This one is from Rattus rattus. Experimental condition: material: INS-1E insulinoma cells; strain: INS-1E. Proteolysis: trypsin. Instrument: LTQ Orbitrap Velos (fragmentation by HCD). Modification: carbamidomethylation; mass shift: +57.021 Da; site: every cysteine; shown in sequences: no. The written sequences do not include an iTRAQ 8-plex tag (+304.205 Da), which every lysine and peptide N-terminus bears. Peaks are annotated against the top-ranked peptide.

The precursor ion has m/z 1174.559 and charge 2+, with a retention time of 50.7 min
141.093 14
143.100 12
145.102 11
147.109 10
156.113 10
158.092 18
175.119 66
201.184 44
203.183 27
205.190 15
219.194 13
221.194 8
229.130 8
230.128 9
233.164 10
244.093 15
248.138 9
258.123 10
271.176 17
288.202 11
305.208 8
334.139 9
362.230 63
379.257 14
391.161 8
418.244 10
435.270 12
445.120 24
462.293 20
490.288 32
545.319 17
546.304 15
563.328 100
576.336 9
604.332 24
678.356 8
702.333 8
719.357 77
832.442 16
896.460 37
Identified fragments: y1 175.119; y2 288.202; y3 435.270; y4 563.328; y5 678.356; y7 896.460; b1 362.230; b2 490.288; b3 604.332; b4 719.357; b5 832.442; y1-NH3 158.092; y2-NH3 271.176; y3-NH3 418.244; y4-H2O 545.319; y4-NH3 546.304; b4-NH3 702.333; a2 462.293; a3 576.336; internal DQ 244.093; internal DFA 334.139; internal DQF 391.161; cleaved tag 305.208
Plausible peptides:
- GQNDLM(+15.99)GTAEDFADQFLR, high
Chemical formula: C93[13C]7H154N27[15N]O35S | Monoisotopic mass: 2347.1057 Da | Explained intensity: 71% | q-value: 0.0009 | Observed mass: 2347.103 Da | Stretches of unproven order: M6-D11, F12-A13